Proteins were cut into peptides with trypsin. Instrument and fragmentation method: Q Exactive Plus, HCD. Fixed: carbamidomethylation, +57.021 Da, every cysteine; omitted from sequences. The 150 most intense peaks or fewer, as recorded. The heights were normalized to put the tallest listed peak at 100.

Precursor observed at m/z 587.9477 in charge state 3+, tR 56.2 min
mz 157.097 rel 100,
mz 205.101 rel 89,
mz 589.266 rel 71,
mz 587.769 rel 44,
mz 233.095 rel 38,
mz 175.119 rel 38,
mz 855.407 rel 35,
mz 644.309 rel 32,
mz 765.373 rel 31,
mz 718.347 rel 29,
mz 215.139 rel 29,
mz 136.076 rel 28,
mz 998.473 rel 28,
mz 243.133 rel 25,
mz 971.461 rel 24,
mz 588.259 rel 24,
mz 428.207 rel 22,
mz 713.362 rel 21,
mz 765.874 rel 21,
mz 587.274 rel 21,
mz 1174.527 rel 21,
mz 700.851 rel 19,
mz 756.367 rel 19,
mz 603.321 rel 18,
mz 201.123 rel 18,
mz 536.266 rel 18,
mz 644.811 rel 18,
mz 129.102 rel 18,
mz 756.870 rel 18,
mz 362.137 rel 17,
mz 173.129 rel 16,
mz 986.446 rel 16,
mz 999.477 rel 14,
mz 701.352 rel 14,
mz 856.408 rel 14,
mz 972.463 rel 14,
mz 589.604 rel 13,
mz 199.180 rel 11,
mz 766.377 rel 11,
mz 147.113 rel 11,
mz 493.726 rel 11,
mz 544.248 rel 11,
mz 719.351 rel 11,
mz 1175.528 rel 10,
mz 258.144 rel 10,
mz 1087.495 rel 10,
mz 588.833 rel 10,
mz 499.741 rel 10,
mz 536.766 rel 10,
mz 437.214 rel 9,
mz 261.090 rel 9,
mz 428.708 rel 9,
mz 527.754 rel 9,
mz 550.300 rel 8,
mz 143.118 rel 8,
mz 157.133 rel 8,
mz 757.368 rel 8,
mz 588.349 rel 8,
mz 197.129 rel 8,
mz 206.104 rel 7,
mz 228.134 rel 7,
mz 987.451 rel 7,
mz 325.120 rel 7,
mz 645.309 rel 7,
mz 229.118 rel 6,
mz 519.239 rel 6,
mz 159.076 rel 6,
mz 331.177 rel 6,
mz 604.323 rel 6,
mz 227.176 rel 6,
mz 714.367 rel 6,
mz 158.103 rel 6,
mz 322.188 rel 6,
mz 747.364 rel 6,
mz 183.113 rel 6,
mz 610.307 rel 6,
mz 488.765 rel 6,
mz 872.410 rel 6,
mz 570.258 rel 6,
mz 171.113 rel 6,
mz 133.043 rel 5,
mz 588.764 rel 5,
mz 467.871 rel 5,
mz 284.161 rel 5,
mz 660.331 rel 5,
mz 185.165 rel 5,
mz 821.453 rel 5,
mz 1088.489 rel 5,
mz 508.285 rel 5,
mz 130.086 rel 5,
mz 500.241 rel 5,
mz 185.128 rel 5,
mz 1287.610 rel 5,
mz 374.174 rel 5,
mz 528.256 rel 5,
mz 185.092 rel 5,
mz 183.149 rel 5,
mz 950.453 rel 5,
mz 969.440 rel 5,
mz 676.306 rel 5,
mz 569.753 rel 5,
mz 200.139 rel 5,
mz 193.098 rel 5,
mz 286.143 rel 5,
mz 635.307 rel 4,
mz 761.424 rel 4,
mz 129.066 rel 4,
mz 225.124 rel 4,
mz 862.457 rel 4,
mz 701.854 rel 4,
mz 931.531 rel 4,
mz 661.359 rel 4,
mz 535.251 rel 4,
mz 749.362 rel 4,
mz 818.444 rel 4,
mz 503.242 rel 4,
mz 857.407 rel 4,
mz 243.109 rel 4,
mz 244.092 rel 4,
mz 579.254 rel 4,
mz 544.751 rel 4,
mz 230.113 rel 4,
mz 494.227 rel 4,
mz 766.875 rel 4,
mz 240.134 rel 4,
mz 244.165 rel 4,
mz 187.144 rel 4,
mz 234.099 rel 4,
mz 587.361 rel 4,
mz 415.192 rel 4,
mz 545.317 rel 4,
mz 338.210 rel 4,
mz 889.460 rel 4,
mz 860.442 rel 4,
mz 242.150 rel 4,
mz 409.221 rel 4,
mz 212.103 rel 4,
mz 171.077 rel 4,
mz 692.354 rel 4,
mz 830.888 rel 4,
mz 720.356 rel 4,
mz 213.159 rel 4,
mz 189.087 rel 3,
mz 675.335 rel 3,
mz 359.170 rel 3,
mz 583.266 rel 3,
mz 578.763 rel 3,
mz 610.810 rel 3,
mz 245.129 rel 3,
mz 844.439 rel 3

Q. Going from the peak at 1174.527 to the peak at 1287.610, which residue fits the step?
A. The interval measures 113.083 and matches leucine or isoleucine (L/I), residue mass 113.084.

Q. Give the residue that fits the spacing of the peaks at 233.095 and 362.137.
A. The peaks are 129.042 apart, matching glutamate (E) with residue mass 129.043.

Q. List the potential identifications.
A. TMELLSTMHDSNQVR
Certainty: high
Not ruled out: none found

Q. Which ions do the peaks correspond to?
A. 205.101 is a(2), 233.095 is b(2), 175.119 is y(1), 855.407 is y(7), 644.309 is y(11)(2+), 765.373 is y(13)(2+), 718.347 is y(6), 215.139 is int EL-CO, 243.133 is int EL, 428.207 is y(7)(2+), 765.874 is y(13)(2+) M+1, 1174.527 is y(10), 700.851 is y(12)(2+), 756.367 is y(13)-H2O(2+), 603.321 is y(5), 201.123 is int LS, 644.811 is y(11)(2+) M+1, 756.870 is y(13)-H2O(2+) M+1, 362.137 is b(3), 173.129 is int LS-CO, 986.446 is y(8), 701.352 is y(12)(2+) M+1, 856.408 is y(7) M+1, 199.180 is int LL-CO, 766.377 is y(13)(2+) M+2, 493.726 is y(8)(2+), 544.248 is y(9)(2+), 719.351 is y(6) M+1, 1175.528 is y(10) M+1, 1087.495 is y(9), 261.090 is int ME, 428.708 is y(7)(2+) M+1, 757.368 is y(13)-H2O(2+) M+2, 206.104 is a(2) M+1, 228.134 is int QV, 987.451 is y(8) M+1, 645.309 is y(11)(2+) M+2, 604.323 is y(5) M+1, 227.176 is int LL, 183.113 is int LS-H2O, 1287.610 is y(11), 374.174 is int MEL, 200.139 is int QV-CO, 635.307 is y(11)-H2O(2+), 225.124 is int EL-H2O, 701.854 is y(12)(2+) M+2, 535.251 is y(9)-H2O(2+), 857.407 is y(7) M+2, 243.109 is int NQ, 579.254 is y(10)-NH3(2+), 544.751 is y(9)(2+) M+1, 494.227 is y(8)(2+) M+1, 766.875 is y(13)(2+) M+3, 234.099 is b(2) M+1, 171.077 is int ST-H2O, 830.888 is y(14)(2+), 720.356 is y(6) M+2, 189.087 is int ST, 675.335 is b(6), 578.763 is y(10)-H2O(2+)

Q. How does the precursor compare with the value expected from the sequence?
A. Since the calculated m/z is 587.9468, the error works out to +1.5 ppm.